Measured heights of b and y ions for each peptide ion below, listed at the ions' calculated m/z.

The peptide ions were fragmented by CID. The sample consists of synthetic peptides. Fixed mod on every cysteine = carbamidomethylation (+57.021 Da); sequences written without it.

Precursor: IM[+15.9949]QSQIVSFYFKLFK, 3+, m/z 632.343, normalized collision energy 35
<peaks>
m/z=204.136, I=24 = y3 2+
m/z=261.127, I=759 = b2
m/z=268.184, I=33 = y4 2+
m/z=294.181, I=247 = y2
m/z=341.718, I=64 = y5 2+
m/z=389.185, I=306 = b3
m/z=407.265, I=427 = y3
m/z=423.250, I=288 = y6 2+
m/z=476.217, I=145 = b4
m/z=496.784, I=378 = y7 2+
m/z=535.360, I=297 = y4
m/z=540.300, I=1448 = y8 2+
m/z=589.834, I=1038 = y9 2+
m/z=604.276, I=1670 = b5
m/z=646.376, I=232 = y10 2+
m/z=682.429, I=829 = y5
m/z=710.405, I=516 = y11 2+
m/z=717.360, I=1111 = b6
m/z=744.881, I=102 = b12 2+
m/z=753.921, I=2651 = y12 2+
m/z=801.423, I=316 = b13 2+
m/z=816.428, I=305 = b7
m/z=817.951, I=10000 = y13 2+
m/z=845.492, I=1043 = y6
m/z=874.958, I=223 = b14 2+
m/z=891.468, I=3547 = y14 2+
m/z=903.460, I=81 = b8
m/z=992.560, I=547 = y7
m/z=1050.529, I=101 = b9
m/z=1079.592, I=1466 = y8
m/z=1178.661, I=385 = y9
m/z=1213.592, I=40 = b10
m/z=1291.745, I=92 = y10
m/z=1360.661, I=46 = b11
m/z=1419.803, I=16 = y11
m/z=1488.755, I=35 = b12
m/z=1506.836, I=15 = y12
</peaks>

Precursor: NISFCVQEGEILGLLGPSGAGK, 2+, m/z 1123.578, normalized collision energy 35
<peaks>
m/z=332.193, I=404 = y4
m/z=485.290, I=145 = y11 2+
m/z=516.278, I=2042 = y6
m/z=573.299, I=8252 = y7
m/z=622.265, I=255 = b5
m/z=686.383, I=4839 = y8
m/z=699.385, I=226 = y15 2+
m/z=721.334, I=432 = b6
m/z=763.415, I=618 = y16 2+
m/z=799.467, I=2491 = y9
m/z=812.949, I=427 = y17 2+
m/z=849.392, I=839 = b7
m/z=856.489, I=10000 = y10
m/z=892.964, I=187 = y18 2+
m/z=966.498, I=423 = y19 2+
m/z=969.573, I=6592 = y11
m/z=978.435, I=1885 = b8
m/z=1010.014, I=2198 = y20 2+
m/z=1035.456, I=307 = b9
m/z=1066.556, I=145 = y21 2+
m/z=1082.657, I=3835 = y12
m/z=1164.499, I=1145 = b10
m/z=1211.699, I=827 = y13
m/z=1268.721, I=5029 = y14
m/z=1277.583, I=2742 = b11
m/z=1390.667, I=2642 = b12
m/z=1397.763, I=2091 = y15
m/z=1447.689, I=1348 = b13
m/z=1525.822, I=2130 = y16
m/z=1560.773, I=3511 = b14
m/z=1624.891, I=408 = y17
m/z=1673.857, I=6592 = b15
m/z=1730.878, I=2230 = b16
m/z=1784.921, I=1573 = y18
m/z=1914.963, I=321 = b18
m/z=1931.990, I=162 = y19
m/z=1971.984, I=117 = b19
</peaks>

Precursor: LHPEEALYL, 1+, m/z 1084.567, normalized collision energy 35
<peaks>
m/z=348.203, I=31 = b3
m/z=408.249, I=2 = y3
m/z=477.246, I=217 = b4
m/z=479.286, I=14 = y4
m/z=606.288, I=381 = b5
m/z=608.329, I=49 = y5
m/z=677.325, I=1368 = b6
m/z=737.372, I=15 = y6
m/z=790.409, I=6045 = b7
m/z=834.424, I=4993 = y7
m/z=953.473, I=10000 = b8
m/z=971.483, I=303 = y8
</peaks>

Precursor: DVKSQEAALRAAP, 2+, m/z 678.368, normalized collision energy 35
<peaks>
m/z=187.108, I=1 = y2
m/z=215.103, I=52 = b2
m/z=258.145, I=29 = y3
m/z=335.206, I=5 = y7 2+
m/z=343.198, I=75 = b3
m/z=344.169, I=28 = b6 2+
m/z=414.246, I=463 = y4
m/z=415.206, I=75 = b8 2+
m/z=430.230, I=155 = b4
m/z=507.272, I=40 = y10 2+
m/z=527.330, I=395 = y5
m/z=549.799, I=775 = b10 2+
m/z=558.288, I=135 = b5
m/z=571.320, I=1112 = y11 2+
m/z=585.317, I=1008 = b11 2+
m/z=598.367, I=518 = y6
m/z=620.836, I=10000 = b12 2+
m/z=620.854, I=10000 = y12 2+
m/z=669.404, I=610 = y7
m/z=687.331, I=153 = b6
m/z=758.368, I=148 = b7
m/z=798.447, I=494 = y8
m/z=829.405, I=158 = b8
m/z=926.505, I=455 = y9
m/z=942.489, I=275 = b9
m/z=1013.537, I=1449 = y10
m/z=1098.590, I=96 = b10
m/z=1141.632, I=74 = y11
m/z=1169.627, I=112 = b11
m/z=1240.664, I=190 = b12
m/z=1240.701, I=190 = y12
</peaks>

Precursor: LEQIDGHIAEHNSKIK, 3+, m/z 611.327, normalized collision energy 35
<peaks>
m/z=238.166, I=23 = y4 2+
m/z=243.134, I=1309 = b2
m/z=260.197, I=201 = y2
m/z=295.187, I=92 = y5 2+
m/z=371.193, I=981 = b3
m/z=397.196, I=125 = b7 2+
m/z=428.238, I=293 = y7 2+
m/z=475.324, I=203 = y4
m/z=484.277, I=291 = b4
m/z=489.256, I=391 = b9 2+
m/z=520.298, I=601 = y9 2+
m/z=553.777, I=428 = b10 2+
m/z=588.828, I=2124 = y10 2+
m/z=599.304, I=3311 = b5
m/z=617.339, I=405 = y11 2+
m/z=622.307, I=219 = b11 2+
m/z=656.325, I=141 = b6
m/z=674.852, I=1686 = y12 2+
m/z=679.328, I=240 = b12 2+
m/z=722.844, I=910 = b13 2+
m/z=726.426, I=379 = y6
m/z=731.394, I=4209 = y13 2+
m/z=786.892, I=4390 = b14 2+
m/z=793.384, I=530 = b7
m/z=795.423, I=10000 = y14 2+
m/z=843.434, I=1255 = b15 2+
m/z=855.468, I=119 = y7
m/z=859.945, I=806 = y15 2+
m/z=906.468, I=111 = b8
m/z=926.505, I=179 = y8
m/z=977.505, I=294 = b9
m/z=1039.589, I=61 = y9
m/z=1176.648, I=19 = y10
m/z=1233.670, I=38 = y11
</peaks>

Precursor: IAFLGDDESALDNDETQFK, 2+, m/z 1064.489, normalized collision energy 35
<peaks>
m/z=332.197, I=457 = b3
m/z=422.240, I=457 = y3
m/z=445.281, I=443 = b4
m/z=502.302, I=275 = b5
m/z=523.287, I=1276 = y4
m/z=555.259, I=58 = y9 2+
m/z=590.778, I=45 = y10 2+
m/z=617.329, I=703 = b6
m/z=634.294, I=398 = y11 2+
m/z=652.330, I=1361 = y5
m/z=698.815, I=146 = y12 2+
m/z=732.356, I=917 = b7
m/z=756.328, I=63 = y13 2+
m/z=767.357, I=1688 = y6
m/z=842.353, I=367 = y15 2+
m/z=861.399, I=2217 = b8
m/z=881.400, I=4492 = y7
m/z=898.895, I=2822 = y16 2+
m/z=948.431, I=1471 = b9
m/z=972.429, I=6855 = y17 2+
m/z=996.427, I=10000 = y8
m/z=1007.947, I=688 = y18 2+
m/z=1019.468, I=4148 = b10
m/z=1109.511, I=6934 = y9
m/z=1132.552, I=2778 = b11
m/z=1180.548, I=4446 = y10
m/z=1247.579, I=2162 = b12
m/z=1267.580, I=6357 = y11
m/z=1361.622, I=579 = b13
m/z=1396.623, I=2076 = y12
m/z=1476.649, I=559 = b14
m/z=1511.650, I=2438 = y13
m/z=1605.692, I=688 = b15
m/z=1626.677, I=1261 = y14
m/z=1683.698, I=4363 = y15
m/z=1706.739, I=336 = b16
m/z=1796.782, I=460 = y16
m/z=1834.798, I=717 = b17
m/z=1943.850, I=104 = y17
m/z=1981.866, I=444 = b18
</peaks>